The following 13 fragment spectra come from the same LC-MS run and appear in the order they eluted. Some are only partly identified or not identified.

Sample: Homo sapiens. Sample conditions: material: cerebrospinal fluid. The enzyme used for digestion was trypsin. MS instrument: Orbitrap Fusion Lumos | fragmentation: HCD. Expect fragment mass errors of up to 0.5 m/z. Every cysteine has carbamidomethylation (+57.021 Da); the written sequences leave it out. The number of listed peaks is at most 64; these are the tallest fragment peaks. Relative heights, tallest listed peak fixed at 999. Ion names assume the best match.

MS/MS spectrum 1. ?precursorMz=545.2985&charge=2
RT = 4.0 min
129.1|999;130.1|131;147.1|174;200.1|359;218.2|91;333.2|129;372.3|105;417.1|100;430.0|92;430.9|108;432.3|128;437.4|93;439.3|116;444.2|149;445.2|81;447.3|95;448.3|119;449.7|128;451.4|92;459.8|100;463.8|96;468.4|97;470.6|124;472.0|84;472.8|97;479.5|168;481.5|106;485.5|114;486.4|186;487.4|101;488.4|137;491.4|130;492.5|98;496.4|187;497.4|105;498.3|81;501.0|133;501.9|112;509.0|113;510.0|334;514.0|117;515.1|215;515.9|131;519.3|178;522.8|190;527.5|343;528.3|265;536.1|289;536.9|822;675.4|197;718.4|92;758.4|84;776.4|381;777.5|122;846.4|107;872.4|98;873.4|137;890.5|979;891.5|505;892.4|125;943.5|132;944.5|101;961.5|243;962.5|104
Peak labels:
y1 147.1
y3 333.2
y4 432.3
y5 519.3
y7 675.4
y8 776.4
y9 890.5
y10^2 510.0
b2 200.1
b10 943.5
y1-H2O 129.1
y8-H2O 758.4
y9-NH3 873.4
y8 isotope 777.5
y9 isotope 891.5
b10 isotope 944.5
Candidate peptides:
#1 AKNTGVSVGQ(+0.98)K | high
Mass error: -0.1 ppm
Source protein: Opioid-binding protein/cell adhesion molecule (OPCML, Q14982)

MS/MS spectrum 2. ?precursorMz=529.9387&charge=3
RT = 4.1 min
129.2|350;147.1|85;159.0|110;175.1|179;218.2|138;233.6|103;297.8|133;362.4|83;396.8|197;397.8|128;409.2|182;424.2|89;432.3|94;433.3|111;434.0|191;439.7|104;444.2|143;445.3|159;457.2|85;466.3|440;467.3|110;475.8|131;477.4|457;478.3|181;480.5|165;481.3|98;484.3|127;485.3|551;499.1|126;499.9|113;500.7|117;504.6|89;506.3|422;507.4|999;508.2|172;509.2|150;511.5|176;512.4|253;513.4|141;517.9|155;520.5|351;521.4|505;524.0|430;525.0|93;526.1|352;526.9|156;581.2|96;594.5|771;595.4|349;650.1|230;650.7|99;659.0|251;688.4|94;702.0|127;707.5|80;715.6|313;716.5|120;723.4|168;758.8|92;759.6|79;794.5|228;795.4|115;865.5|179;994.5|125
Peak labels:
y1 175.1
y3 409.2
y4 466.3
y5^2 297.8
y10^2 526.1
y12^2 659.0
y13^2 715.6
y13^3 477.4
y14^3 506.3
b10 994.5
b14^2 707.5
b7^2 or y6^2 362.4
y8^2 or b9^2 433.3
y11^2 or y5 594.5
b7 or y6 723.4
y7 or b8 794.5
y8 or b9 865.5
p-H2O^3 524.0
y4 isotope 467.3
Candidate peptides:
#1 ASLQ(+0.98)HGQAAEKGPHR | medium
#2 ASLQHGQ(+0.98)AAEKGPHR | very low
Too few site-determining ions to place the modification firmly.
Source protein: Golgi-associated kinase 1B (GASK1B, Q6UWH4)

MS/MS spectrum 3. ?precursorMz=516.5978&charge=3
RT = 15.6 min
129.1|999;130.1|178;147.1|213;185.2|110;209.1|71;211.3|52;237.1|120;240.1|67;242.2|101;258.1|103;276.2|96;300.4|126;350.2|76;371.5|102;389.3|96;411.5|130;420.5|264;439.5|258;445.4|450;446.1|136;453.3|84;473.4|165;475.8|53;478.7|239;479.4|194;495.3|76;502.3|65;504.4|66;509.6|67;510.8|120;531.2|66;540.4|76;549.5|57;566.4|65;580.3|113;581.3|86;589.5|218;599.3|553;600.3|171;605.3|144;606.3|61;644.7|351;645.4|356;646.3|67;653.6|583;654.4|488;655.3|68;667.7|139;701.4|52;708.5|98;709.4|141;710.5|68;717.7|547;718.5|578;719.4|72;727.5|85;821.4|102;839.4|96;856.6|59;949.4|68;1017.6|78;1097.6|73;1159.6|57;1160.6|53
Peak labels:
y1 147.1
y2 276.2
y3 389.3
y5 605.3
y12^2 644.7
b11 1159.6
b11^2 580.3
y1-H2O 129.1
y2-H2O 258.1
p-H2O^3 510.8
y5 isotope 606.3
Candidate peptides:
#1 Q(+0.98)MAAIQGKNESLEK | low
#2 QMAAIQGKN(+0.98)ESLEK | very low
#3 QMAAIQ(+0.98)GKNESLEK | very low
Too few site-determining ions to place the modification firmly.

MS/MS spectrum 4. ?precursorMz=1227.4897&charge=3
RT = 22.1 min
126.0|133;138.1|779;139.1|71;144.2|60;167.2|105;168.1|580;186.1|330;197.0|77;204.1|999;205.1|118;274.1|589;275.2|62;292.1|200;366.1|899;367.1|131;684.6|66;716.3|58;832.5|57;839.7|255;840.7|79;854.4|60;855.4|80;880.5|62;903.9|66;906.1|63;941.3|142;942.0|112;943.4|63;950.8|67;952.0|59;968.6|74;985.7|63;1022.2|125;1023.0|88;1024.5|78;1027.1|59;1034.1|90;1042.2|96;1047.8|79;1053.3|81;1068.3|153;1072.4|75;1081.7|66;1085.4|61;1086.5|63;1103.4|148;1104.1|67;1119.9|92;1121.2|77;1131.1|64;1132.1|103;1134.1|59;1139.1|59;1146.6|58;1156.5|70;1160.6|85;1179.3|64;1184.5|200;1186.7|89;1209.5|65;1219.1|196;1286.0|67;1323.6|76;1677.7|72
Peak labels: none
Candidate peptides: unidentified

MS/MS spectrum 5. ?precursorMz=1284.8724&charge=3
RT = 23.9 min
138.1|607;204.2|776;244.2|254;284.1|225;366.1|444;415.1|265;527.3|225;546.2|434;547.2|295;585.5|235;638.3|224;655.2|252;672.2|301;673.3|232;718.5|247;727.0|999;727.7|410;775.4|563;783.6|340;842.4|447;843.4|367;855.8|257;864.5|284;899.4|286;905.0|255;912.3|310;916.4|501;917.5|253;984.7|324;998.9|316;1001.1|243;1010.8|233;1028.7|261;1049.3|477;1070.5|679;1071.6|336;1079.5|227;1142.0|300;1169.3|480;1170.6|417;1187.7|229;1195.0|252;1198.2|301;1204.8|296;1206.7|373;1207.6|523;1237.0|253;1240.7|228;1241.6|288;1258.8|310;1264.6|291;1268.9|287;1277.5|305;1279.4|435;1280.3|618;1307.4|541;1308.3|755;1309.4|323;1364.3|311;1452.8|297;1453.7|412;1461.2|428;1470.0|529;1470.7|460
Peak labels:
y4 546.2
y6 775.4
y7 912.3
y9 1070.5
y10^2 585.5
y13 1452.8
y13^2 727.0
y17^2 984.7
y18^2 1049.3
y21^2 1206.7
y23^2 1307.4
b2 244.2
b4 415.1
b8 916.4
b3-NH3 284.1
b6-H2O 655.2
b8-NH3 899.4
b18-H2O^2 998.9
b22-H2O^2 or y33-H2O^3 1240.7
b8 isotope 917.5
y9 isotope 1071.6
Candidate peptides:
#1 DQGNQ(+0.98)EQDPNISNGEEEEEKEPGEVGTHNDNQER | low
#2 DQGNQEQ(+0.98)DPNISNGEEEEEKEPGEVGTHNDNQER | very low
#3 DQGN(+0.98)QEQDPNISNGEEEEEKEPGEVGTHNDNQER | very low
#4 DQGNQEQDPNISN(+0.98)GEEEEEKEPGEVGTHNDNQER | very low
Too few site-determining ions to place the modification firmly.
Source protein: SPARC-like protein 1 (SPARCL1, Q14515)

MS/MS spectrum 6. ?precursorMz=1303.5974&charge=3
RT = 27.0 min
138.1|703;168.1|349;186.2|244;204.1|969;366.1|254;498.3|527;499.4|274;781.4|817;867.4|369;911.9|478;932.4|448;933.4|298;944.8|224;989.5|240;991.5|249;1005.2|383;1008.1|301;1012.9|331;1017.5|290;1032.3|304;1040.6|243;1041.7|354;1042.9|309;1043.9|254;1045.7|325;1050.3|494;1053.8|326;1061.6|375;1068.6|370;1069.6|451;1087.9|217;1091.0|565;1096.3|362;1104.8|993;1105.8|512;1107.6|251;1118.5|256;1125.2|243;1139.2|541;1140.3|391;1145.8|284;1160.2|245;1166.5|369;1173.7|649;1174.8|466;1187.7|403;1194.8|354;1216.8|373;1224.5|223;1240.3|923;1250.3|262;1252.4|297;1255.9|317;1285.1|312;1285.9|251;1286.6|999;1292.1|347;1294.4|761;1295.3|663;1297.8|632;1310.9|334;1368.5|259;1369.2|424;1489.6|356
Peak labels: none
Candidate peptides: none found

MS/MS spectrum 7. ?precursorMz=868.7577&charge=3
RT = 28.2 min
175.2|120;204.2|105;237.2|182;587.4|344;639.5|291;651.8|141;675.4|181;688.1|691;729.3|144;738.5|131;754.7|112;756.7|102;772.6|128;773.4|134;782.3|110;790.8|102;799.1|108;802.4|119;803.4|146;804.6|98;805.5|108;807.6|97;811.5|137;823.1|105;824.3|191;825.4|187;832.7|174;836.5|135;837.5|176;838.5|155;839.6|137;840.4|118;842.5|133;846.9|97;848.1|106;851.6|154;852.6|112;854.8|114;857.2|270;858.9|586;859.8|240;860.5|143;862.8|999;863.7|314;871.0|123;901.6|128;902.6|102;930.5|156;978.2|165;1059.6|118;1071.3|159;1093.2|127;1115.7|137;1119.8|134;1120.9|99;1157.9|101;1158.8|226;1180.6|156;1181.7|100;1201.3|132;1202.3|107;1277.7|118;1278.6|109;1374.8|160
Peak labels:
y1 175.2
y7 802.4
y9 930.5
y10 1059.6
y15^2 851.6
b12^2 587.4
b16^2 837.5
b18^2 901.6
b22^2 1093.2
b23^2 1158.8
p-H2O^3 862.8
Candidate peptides:
#1 SPSSSSVGGRRDELEEGAPSQAMLR isolated at M+1 | fairly high
Source protein: Neuroendocrine convertase 1 (PCSK1, P29120)

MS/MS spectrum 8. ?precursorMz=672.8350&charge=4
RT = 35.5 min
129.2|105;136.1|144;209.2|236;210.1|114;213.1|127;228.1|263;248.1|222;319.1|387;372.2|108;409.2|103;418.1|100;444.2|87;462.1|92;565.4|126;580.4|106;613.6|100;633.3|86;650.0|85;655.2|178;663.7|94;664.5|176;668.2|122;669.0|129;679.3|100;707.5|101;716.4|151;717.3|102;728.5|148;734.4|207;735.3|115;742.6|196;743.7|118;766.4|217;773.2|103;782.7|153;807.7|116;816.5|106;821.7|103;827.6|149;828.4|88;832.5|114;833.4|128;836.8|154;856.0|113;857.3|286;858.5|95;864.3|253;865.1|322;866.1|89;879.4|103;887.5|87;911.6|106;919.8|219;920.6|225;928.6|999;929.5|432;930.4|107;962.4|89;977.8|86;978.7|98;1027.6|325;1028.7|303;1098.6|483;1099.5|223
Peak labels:
y4 580.4
y5 679.3
y6 766.4
y7 879.4
y10^2 650.0
y11^2 707.5
y13^2 807.7
y15^2 928.6
y21^3 827.6
b2 209.2
b3 372.2
b6 633.3
b7 734.4
b8 833.4
b7-H2O 716.4
imm(Y) 136.1
b7 isotope 735.3
Candidate peptides:
#1 AHYGGFTVQNEAN(+0.98)KYQISVNKYR | low
#2 AHYGGFTVQNEANKYQ(+0.98)ISVNKYR | very low
#3 AHYGGFTVQ(+0.98)NEANKYQISVNKYR | very low
Too few site-determining ions to place the modification firmly.
Source protein: Fibrinogen beta chain (FGB, P02675)

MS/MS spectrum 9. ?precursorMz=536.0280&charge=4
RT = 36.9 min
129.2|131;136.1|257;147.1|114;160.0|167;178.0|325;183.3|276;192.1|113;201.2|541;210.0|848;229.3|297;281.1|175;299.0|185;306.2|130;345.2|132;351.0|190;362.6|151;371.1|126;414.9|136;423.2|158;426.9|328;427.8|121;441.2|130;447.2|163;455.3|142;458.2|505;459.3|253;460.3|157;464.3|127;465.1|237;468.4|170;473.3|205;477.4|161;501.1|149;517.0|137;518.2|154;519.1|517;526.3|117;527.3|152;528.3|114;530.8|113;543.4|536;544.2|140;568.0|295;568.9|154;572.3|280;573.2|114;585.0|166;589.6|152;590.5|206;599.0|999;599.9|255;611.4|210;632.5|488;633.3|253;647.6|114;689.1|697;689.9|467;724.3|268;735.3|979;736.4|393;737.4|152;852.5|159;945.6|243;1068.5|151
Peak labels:
y4 458.2
y5 572.3
y6 735.3
y8 945.6
y8^2 473.3
b4 464.3
b5 611.4
b5^2 306.2
b7 852.5
b7^2 426.9
b8^2 477.4
b9 1068.5
b10^2 599.0
b11^2 647.6
y4-NH3 441.2
a1 129.2
imm(Y) 136.1
y5 isotope 573.2
y6 isotope 736.4
Candidate peptides:
#1 RGHLFLQTDQPIYNPGQ(+0.98)R | fairly high
Mass error: +0.7 ppm

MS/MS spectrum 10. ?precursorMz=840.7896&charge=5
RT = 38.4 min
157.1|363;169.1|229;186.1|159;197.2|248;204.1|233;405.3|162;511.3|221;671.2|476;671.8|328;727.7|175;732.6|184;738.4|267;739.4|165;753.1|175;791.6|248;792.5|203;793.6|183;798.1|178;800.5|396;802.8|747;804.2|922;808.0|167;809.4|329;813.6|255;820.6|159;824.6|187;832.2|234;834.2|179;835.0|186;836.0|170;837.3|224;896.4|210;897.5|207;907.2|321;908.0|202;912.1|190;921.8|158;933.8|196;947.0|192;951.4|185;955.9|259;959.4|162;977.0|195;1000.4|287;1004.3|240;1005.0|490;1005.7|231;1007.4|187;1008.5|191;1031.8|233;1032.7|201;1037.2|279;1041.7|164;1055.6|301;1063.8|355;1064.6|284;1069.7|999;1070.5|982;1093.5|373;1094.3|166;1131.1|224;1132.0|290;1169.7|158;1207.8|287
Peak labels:
y3^2 186.1
y6 738.4
y7 809.4
y8 896.4
y16^2 907.2
y29^3 1093.5
y9-NH3 1007.4
a2 157.1
b31^3 or y30^3 1131.1
p-H2O^5 837.3
y6 isotope 739.4
Candidate peptides:
#1 AIPVAQDLNAPSDWDSRGKDSYETSQLDDQSAETHSHK isolated at M+1 | low
#2 AIPVAQDLN(+0.98)APSDWDSRGKDSYETSQLDDQSAETHSHK | very low
Deamidation and a 13C precursor both add about 1 Da.

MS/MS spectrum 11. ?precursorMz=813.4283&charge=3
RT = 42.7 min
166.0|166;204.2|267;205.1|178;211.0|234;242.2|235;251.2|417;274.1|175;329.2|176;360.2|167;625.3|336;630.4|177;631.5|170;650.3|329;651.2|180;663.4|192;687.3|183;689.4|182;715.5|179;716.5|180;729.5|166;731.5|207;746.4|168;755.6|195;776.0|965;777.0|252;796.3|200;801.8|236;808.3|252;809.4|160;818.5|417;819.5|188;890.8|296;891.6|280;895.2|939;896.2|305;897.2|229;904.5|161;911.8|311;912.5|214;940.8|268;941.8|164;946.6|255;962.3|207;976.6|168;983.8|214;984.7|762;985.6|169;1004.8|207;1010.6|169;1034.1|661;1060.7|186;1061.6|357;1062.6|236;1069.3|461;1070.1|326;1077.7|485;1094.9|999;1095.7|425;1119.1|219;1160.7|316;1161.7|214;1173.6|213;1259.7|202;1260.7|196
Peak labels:
y6 630.4
y7 731.5
y8 818.5
y9 946.6
y10 1061.6
y11 1160.7
y12 1259.7
y14^2 715.5
y17^2 895.2
y21^2 1094.9
y22^3 776.0
b2 251.2
b6 650.3
b13^2 689.4
b22^3 755.6
b6 isotope 651.2
y8 isotope 819.5
y10 isotope 1062.6
y11 isotope 1161.7
y12 isotope 1260.7
Candidate peptides:
#1 IHGQ(+0.98)NVPFDAVVVDKSTGEGVIR | low
#2 IHGQN(+0.98)VPFDAVVVDKSTGEGVIR | very low
Too few site-determining ions to place the modification firmly.
Source protein: Calsyntenin-1 (CLSTN1, O94985)

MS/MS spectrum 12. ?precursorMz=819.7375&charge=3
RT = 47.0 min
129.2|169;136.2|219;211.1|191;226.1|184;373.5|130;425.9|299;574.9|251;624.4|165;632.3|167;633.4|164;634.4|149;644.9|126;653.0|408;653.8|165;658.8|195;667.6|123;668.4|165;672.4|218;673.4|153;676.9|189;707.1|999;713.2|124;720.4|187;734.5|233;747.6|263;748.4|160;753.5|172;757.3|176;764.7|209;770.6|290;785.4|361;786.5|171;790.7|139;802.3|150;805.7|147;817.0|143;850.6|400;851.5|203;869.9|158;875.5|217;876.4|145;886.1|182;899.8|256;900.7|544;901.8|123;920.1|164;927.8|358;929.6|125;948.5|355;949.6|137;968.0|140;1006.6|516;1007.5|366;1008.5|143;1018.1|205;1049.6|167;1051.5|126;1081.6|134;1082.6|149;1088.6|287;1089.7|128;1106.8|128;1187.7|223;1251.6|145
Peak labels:
y5 633.4
y7 875.5
y8 1006.6
b6 672.4
b7 785.4
b8 948.5
b9 1049.6
b11 1251.6
b12^2 676.9
y9-NH3 1088.6
imm(Y) 136.2
b7 isotope 786.5
y7 isotope 876.4
b8 isotope 949.6
y8 isotope 1007.5
y9-NH3 isotope 1089.7
Candidate peptides:
#1 IRGESELYTSDTVMQNPQ(+0.98)FIK | low
#2 IRGESELYTSDTVMQN(+0.98)PQFIK | low
#3 IRGESELYTSDTVMQ(+0.98)NPQFIK | very low
Too few site-determining ions to place the modification firmly.
Source protein: Semaphorin-7A (SEMA7A, O75326)

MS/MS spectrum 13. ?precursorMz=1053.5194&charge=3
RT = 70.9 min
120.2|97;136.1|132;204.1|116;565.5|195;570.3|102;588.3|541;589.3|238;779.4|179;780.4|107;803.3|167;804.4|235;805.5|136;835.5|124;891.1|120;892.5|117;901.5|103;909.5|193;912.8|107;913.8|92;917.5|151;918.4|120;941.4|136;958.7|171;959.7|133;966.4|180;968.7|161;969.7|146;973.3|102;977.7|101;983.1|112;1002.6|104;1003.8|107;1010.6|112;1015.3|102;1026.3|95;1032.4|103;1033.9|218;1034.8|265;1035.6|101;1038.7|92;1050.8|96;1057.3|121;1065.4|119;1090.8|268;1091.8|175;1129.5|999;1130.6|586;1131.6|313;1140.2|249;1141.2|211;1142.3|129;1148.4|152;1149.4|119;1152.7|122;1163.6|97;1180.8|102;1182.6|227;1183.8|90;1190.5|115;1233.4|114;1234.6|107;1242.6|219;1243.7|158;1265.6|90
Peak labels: none
Candidate peptides: no reliable match